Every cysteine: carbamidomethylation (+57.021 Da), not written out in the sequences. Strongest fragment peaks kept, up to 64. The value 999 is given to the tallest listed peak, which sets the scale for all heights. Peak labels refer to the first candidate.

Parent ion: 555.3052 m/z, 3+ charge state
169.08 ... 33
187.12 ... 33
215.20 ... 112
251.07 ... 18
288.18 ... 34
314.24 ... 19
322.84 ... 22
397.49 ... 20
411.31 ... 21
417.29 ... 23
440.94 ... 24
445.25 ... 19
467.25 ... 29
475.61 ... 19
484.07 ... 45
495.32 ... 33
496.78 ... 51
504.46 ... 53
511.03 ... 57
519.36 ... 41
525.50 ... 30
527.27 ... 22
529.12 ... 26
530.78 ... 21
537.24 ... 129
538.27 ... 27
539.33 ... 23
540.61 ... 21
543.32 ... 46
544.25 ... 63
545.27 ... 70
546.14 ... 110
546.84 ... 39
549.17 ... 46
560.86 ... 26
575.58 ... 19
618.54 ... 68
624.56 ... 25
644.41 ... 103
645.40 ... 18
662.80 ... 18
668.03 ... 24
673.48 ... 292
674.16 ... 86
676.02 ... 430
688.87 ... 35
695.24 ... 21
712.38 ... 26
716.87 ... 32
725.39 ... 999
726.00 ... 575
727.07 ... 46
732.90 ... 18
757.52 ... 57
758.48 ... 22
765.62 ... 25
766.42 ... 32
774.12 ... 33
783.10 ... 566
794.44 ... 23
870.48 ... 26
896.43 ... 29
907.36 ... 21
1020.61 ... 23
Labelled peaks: y2 +LR 288.18, y3 +E 417.29, y4 +Q 545.27, y5 +V 644.41, y6 +I 757.52, y7 +I 870.48, y8++ +H 504.46, y10++ +DL 618.54, y11++ +D 676.02, y12++ +V 725.39, y13++ +D 783.10, b2 +VD 215.20, b3 +V 314.24, b5 +DD 544.25, b7 +LH 794.44, b9 +II 1020.61, b12++ +VQE 688.87, a2 187.12, y5 isotope 645.40, y6 isotope 758.48
Assignment: VDVDDLHIIVQELR
ID confidence: almost certain, 99%
Not ruled out: -
Chemical formula: C73H122N20O24; Theoretical neutral mass: 1662.8941 Da; Bond coverage: 12 of 13; Protein: von Willebrand factor A domain-containing protein 1 (VWA1, Q6PCB0); Residues: 193-206; Species: Homo sapiens; Precursor neutral mass: 1662.894 Da; Peptide ends: one end was not made by the enzyme

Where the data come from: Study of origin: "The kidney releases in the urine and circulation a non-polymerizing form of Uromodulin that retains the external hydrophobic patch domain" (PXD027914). Source organism: Homo sapiens. Protein digestion was performed with trypsin. Fragmentation type: CID. Low-resolution MS/MS; allow 0.5 m/z on fragment masses.